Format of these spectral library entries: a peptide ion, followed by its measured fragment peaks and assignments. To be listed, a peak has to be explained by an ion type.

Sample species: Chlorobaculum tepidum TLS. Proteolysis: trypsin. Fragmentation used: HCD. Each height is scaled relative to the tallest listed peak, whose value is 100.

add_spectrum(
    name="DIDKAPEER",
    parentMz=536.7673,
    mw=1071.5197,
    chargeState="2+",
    ions={201.123: (86, "a2"), 229.118: (15, "b2"), 263.138: (7, "b5-H2O^2"), 304.162: (43, "y2"), 344.146: (7, "b3"), 365.199: (19, "y6^2"), 422.713: (17, "y7^2"), 513.229: (8, "y4-NH3"), 525.268: (9, "b5-H2O"), 530.258: (100, "y4"), 543.278: (19, "b5"), 601.295: (88, "y5"), 729.391: (34, "y6"), 844.418: (54, "y7")}
)
Confidence: very strong, 99%